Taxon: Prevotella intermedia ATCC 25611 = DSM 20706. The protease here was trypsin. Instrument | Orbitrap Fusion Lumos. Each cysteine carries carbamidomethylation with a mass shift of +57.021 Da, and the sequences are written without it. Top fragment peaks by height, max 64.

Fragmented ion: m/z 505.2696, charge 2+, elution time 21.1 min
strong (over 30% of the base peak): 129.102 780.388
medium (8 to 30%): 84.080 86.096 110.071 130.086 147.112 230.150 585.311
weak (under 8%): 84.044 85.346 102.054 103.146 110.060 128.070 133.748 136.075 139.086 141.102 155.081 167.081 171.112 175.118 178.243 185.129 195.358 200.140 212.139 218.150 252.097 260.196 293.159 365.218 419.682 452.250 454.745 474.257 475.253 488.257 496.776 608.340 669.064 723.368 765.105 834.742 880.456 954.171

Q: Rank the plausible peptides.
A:
  TKGDGVSFAK [0.99]

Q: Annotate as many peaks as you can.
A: [(147.112, "y1"), (218.150, "y2"), (365.218, "y3"), (452.250, "y4"), (608.340, "y6"), (723.368, "y7"), (780.388, "y8"), (454.745, "y9++"), (230.150, "b2"), (129.102, "y1-H2O"), (130.086, "y1-NH3"), (200.140, "y2-H2O"), (212.139, "b2-H2O"), (84.080, "imm K-NH3")]

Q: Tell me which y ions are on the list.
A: y1, y2, y3, y4, y6, y7, y8 and y9.

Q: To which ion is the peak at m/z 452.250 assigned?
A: m/z 452.250: y4, the last 4 residues (SFAK), charge 1+.

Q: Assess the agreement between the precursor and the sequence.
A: Since the calculated m/z is 505.2693, the error works out to +0.6 ppm.